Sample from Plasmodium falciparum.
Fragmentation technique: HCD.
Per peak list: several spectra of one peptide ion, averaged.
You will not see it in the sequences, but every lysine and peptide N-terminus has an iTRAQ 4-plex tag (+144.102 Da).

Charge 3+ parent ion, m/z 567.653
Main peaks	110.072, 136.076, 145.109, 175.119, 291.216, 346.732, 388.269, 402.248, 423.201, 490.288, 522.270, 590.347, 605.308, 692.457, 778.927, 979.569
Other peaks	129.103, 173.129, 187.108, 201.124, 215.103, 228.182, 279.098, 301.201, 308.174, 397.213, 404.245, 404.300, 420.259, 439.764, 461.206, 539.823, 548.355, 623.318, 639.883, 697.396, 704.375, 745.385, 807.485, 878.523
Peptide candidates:
1) YDVTVTADKEK (firm, 99%)
Molecular formula: C67[13C]9H125N16[15N]3O24 | Explained intensity: 75% | Bond coverage: 10 of 10
Assignments: 136.076 -> Y immonium, 145.109 -> intact tag, 173.129 -> VT-CO internal, 187.108 -> DV-CO internal, 201.124 -> VT internal, 215.103 -> DV internal, 291.216 -> y1, 308.174 -> b1, 346.732 -> y3++, 402.248 -> y2-H2O, 404.245 -> y4++, 420.259 -> y2, 423.201 -> b2, 439.764 -> y5++, 490.288 -> y6++, 522.270 -> b3, 539.823 -> y7++, 590.347 -> y8++, 605.308 -> b4-H2O, 623.318 -> b4, 639.883 -> y9++, 692.457 -> y3, 697.396 -> y10++, 704.375 -> b5-H2O, 807.485 -> y4, 878.523 -> y5, 979.569 -> y6